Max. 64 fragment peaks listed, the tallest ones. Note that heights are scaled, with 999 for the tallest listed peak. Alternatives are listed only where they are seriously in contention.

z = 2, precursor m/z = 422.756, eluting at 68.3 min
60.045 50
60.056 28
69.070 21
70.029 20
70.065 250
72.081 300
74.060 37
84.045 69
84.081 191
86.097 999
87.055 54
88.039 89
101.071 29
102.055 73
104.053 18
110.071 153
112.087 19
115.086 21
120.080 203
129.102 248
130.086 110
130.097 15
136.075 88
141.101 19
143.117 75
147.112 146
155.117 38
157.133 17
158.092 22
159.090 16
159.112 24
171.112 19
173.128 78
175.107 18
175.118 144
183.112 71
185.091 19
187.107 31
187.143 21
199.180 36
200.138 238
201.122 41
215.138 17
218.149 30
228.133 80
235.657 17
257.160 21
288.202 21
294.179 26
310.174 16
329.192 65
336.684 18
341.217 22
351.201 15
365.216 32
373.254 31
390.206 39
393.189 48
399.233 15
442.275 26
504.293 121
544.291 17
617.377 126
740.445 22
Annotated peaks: 72.081 Imm-V, 86.097 Imm-L/I, 87.055 a1, 104.053 Imm-M, 112.087 Imm-R-NH3, 158.092 y1-NH3, 175.118 y1, 200.138 a2, 228.133 b2, 257.160 y2-NH3, 341.217 b3, 373.254 y3, 504.293 y4, 617.377 y5
Proposed peptides:
1) NLIMVVR (confidence 90%)
Mods: none
Chemical formula: C37H69N11O9S
Calculated monoisotopic mass: 843.5000 Da
Share of listed intensity explained: 44%
Backbone bonds with an ion: 4 of 6
Neutral mass: 843.497 Da
Order not shown by the fragments: N1-L2

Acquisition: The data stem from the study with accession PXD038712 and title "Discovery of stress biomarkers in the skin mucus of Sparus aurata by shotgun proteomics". Biological source: Sparus aurata. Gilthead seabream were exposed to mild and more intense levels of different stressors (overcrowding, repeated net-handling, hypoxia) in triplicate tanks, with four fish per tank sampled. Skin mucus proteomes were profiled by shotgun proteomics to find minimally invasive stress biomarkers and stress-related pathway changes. The sample: material: skin mucus; treatment: hypoxia. enzyme=trypsin. Analysis was carried out on Q Exactive.